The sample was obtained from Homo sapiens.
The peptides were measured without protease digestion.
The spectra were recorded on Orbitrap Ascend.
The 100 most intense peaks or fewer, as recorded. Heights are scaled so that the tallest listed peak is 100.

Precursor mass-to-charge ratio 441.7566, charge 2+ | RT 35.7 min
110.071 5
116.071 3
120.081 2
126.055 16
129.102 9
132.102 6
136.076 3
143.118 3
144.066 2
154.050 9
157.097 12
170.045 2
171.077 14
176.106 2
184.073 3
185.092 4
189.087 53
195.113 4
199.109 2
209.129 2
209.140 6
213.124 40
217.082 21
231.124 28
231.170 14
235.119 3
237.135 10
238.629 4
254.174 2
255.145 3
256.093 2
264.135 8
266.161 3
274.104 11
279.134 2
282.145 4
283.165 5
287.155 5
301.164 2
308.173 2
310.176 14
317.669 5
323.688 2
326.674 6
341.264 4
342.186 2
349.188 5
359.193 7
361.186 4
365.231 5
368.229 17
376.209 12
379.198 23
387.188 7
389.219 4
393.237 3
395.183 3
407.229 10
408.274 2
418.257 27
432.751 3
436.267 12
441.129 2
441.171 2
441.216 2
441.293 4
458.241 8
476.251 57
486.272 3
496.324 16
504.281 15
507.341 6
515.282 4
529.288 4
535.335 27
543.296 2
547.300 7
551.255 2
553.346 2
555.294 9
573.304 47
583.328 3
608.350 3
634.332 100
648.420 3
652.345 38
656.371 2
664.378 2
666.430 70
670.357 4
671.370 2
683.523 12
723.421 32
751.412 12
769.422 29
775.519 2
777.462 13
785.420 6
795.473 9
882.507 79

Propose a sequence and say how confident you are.
SEGIKHVL (secure, 99%)

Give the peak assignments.
132.10: y(1) +L, 231.17: y(2) +V, 368.23: y(3) +H, 496.32: y(4) +K, 666.43: y(6) +GI, 795.47: y(7) +E, 217.08: b(2) +SE, 274.10: b(3) +G, 387.19: b(4) +I, 515.28: b(5) +K, 652.35: b(6) +H, 326.67: b(6)++, 751.41: b(7) +V, 376.21: b(7)++, 777.46: y(7)-H2O, 256.09: b(3)-H2O, 634.33: b(6)-H2O, 317.67: b(6)-H2O++, 189.09: a(2), 359.19: a(4), 432.75: parent-H2O++, 882.51: parent, 365.23: internal KHV, 436.27: internal GIKH, 110.07: H immonium

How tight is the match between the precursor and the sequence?
m/z calculated: 441.7558. Resulting error: +1.8 ppm.

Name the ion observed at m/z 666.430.
It is y(6) at m/z 666.430: the last 6 residues (GIKHVL), charge 1+.

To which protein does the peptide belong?
Lambda-crystallin homolog (CRYL1, Q9Y2S2), residues 256 to 263.